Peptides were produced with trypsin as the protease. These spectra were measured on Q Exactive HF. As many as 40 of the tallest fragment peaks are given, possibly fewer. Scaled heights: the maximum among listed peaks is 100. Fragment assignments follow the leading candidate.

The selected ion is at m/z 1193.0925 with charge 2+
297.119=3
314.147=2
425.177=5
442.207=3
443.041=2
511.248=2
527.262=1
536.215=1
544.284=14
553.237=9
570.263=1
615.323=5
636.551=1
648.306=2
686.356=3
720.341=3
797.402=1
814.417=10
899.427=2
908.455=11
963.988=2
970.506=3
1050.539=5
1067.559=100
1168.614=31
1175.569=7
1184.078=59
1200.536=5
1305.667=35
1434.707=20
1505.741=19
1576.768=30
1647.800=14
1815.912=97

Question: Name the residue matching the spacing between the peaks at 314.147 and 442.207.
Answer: A difference of 128.060 is observed; it matches glutamine (Q), residue mass 128.059.

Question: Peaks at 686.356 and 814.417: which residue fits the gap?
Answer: The residue mass of glutamine (Q) is 128.059, which matches the gap of 128.061.

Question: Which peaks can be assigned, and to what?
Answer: 544.284 y5; 615.323 y6; 686.356 y7; 814.417 y8; 970.506 y10; 1067.559 y11; 1168.614 y12; 1305.667 y13; 1434.707 y14; 1505.741 y15; 1576.768 y16; 1647.800 y17; 1815.912 y19; 908.455 y19²⁺; 314.147 b3; 442.207 b4; 570.263 b5; 527.262 y5-NH3; 797.402 y8-NH3; 1050.539 y11-NH3; 963.988 y20-NH3²⁺; 297.119 b3-NH3; 425.177 b4-NH3; 553.237 b5-NH3; 720.341 b7-H2O; 1200.536 b12-NH3; 1184.078 prec-H2O²⁺; 511.248 internal-PAAAAE

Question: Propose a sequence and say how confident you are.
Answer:
- QGQQQPAAAAEHTPGVQAAPTGNR: 90%

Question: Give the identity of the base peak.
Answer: The ion y11 gives the peak at m/z 1067.559; it corresponds to the last 11 residues (PGVQAAPTGNR), charge 1+.

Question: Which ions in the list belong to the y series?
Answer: y5, y6, y7, y8, y10, y11, y12, y13, y14, y15, y16, y17 and y19.

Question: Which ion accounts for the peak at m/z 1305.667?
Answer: For m/z 1305.667, the assignment is y13: the last 13 residues (HTPGVQAAPTGNR), charge 1+.